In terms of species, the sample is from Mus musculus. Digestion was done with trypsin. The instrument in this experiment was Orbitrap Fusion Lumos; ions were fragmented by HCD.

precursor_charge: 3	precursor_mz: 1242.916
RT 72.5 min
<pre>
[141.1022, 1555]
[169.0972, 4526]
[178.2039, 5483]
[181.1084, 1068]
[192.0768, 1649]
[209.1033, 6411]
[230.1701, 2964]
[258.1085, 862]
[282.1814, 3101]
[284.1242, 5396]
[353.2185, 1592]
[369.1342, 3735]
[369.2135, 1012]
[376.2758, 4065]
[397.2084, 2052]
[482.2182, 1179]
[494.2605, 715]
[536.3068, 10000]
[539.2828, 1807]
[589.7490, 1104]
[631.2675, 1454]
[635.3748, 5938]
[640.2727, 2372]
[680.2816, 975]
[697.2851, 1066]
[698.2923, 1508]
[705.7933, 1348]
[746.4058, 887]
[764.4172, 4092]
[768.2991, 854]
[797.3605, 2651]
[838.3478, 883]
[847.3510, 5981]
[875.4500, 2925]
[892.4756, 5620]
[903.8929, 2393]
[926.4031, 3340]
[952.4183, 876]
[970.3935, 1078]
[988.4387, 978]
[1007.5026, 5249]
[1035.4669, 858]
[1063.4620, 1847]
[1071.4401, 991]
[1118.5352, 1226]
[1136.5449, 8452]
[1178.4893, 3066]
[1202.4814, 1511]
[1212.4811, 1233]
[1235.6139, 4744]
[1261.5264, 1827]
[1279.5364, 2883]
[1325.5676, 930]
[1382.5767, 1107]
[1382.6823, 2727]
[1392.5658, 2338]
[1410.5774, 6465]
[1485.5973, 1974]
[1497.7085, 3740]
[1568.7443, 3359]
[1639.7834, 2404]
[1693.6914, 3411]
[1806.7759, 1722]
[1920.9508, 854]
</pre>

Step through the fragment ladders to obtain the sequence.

For precursor m/z 1242.916 and charge 3+: neutral mass 3725.726 Da.

Reading the y ions from the C-terminus, with water plus a proton (19.018) as the start:
y1 376.2758: +357.2580 = K(+229.16)
y2 536.3068: +160.0310 = C(+57.02)
y3 635.3748: +99.0680 = V
y4 764.4172: +129.0424 = E
y5 892.4756: +128.0584 = Q
y6 1007.5026: +115.0270 = D
y7 1136.5449: +129.0423 = E
y8 1235.6139: +99.0690 = V
y9 1382.6823: +147.0684 = F
y10 1497.7085: +115.0262 = D
y11 1568.7443: +71.0358 = A
y12 1639.7834: +71.0391 = A
y ion 1920.9508: +281.1674 = an unresolved gap
Last y ion to whole peptide (MH+): 1805.78 = an unresolved gap

b ladder, read from the N-terminal end, beginning with a proton (1.007):
b2 209.1033: +208.0960 = a gap that fits A + H (order open)
b3 369.1342: +160.0309 = C(+57.02)
b4 482.2182: +113.0840 = L/I
b6 698.2923: +216.0741 = a gap that fits D + T, or E + S (order open)
b7 797.3605: +99.0682 = V
b8 926.4031: +129.0426 = E
b9 1063.4620: +137.0589 = H
b10 1178.4893: +115.0273 = D
b11 1279.5364: +101.0471 = T
b12 1410.5774: +131.0410 = M
b ion 1693.6914: +283.1140 = a gap that fits P + W (order open)
b ion 1806.7759: +113.0845 = L/I

Reading, N- to C-terminus: <208.0960>C[Carbamidomethyl]L<216.0741>VEHDTM<283.1140>L<281.1674>AADFVEDQEVC[Carbamidomethyl]K[TMT6plex] (unresolved stretches are given as masses). Mass does not tell L from I, so L stands for either.

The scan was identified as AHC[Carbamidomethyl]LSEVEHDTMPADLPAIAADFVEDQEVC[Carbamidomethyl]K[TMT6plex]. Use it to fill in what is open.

208.0960 Da is AH, whose residues add up to 208.096.
216.0741 Da is SE, whose residues add up to 216.075.
283.1140 Da is PAD, whose residues add up to 283.117.
281.1674 Da is PAI, whose residues add up to 281.174.
Total: 3725.721 Da calculated, 3725.726 Da from the precursor.

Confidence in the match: very high
What each peak is: {"int(PA-CO)": 141.1022, "int(PA)": 169.0972, "a2": 181.1084, "b2": 209.1033, "tag ion": 230.1701, "int(QE)": 258.1085, "int(LPA)": 282.1814, "int(PAD)": 284.1242, "int(PAIA)": 353.2185, "b3": 369.1342, "y1": 376.2758, "int(PADL)": 397.2084, "b4": 482.2182, "int(PADLP)": 494.2605, "y2": 536.3068, "int(PAIAAD)": 539.2828, "b10^2": 589.7490, "b11-H2O^2": 631.2675, "y3": 635.3748, "b11^2": 640.2727, "b6-H2O": 680.2816, "b6": 698.2923, "b12^2": 705.7933, "y4-H2O": 746.4058, "y4": 764.4172, "b7": 797.3605, "b15-H2O^2": 838.3478, "b15^2": 847.3510, "y5-NH3": 875.4500, "y5": 892.4756, "b16^2": 903.8929, "b8": 926.4031, "b17^2": 952.4183, "y6": 1007.5026, "b19-H2O^2": 1035.4669, "b9": 1063.4620, "y7-H2O": 1118.5352, "y7": 1136.5449, "b10": 1178.4893, "y8": 1235.6139, "b11-H2O": 1261.5264, "b11": 1279.5364, "a12": 1382.5767, "y9": 1382.6823, "b12-H2O": 1392.5658, "b12": 1410.5774, "y10": 1497.7085, "y11": 1568.7443, "y12": 1639.7834, "b15": 1693.6914, "b16": 1806.7759, "y15": 1920.9508}